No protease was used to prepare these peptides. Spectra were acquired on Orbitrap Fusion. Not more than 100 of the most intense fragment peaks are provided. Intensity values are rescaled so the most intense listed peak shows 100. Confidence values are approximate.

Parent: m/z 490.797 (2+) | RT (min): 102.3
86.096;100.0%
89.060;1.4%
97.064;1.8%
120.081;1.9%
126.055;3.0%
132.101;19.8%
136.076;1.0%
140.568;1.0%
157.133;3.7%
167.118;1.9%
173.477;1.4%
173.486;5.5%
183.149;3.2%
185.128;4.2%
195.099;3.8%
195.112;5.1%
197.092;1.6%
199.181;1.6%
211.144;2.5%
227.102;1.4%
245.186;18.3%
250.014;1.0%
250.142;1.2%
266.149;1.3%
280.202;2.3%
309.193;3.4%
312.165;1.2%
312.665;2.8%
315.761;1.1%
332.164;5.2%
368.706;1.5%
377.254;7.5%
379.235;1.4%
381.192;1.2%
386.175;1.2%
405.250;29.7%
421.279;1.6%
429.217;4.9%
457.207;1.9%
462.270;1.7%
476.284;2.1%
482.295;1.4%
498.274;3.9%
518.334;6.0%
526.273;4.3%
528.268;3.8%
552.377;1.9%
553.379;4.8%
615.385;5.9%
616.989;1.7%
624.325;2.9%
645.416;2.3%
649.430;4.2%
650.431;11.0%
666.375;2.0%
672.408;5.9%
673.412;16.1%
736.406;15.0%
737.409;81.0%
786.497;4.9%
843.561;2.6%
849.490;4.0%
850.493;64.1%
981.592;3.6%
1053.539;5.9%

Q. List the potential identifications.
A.
1) ALM(+15.99)PPPLLL (0.99)

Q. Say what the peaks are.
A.
| m/z | ion |
|---|---|
| 86.096 | L/I immonium |
| 132.101 | y1 |
| 157.133 | a2 |
| 167.118 | b2-H2O |
| 185.128 | b2 |
| 245.186 | y2 |
| 332.164 | b3 |
| 405.250 | int(PPPL) |
| 421.279 | int(PPLL) |
| 429.217 | b4 |
| 462.270 | b5-CH4SO |
| 498.274 | a5 |
| 518.334 | int(PPPLL) |
| 526.273 | b5 |
| 552.377 | y5 |
| 649.430 | y6 |
| 672.408 | b7-CH4SO |
| 736.406 | b7 |
| 849.490 | b8 |

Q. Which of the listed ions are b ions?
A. b2, b3, b4, b5, b7 and b8.

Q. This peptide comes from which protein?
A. Transmembrane protein 59-like (TMEM59L, Q9UK28), residues 5 to 13.

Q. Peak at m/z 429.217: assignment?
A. m/z 429.217 represents b4, namely the first 4 residues (ALMP), charge 1+.

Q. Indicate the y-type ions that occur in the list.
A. y1, y2, y5 and y6.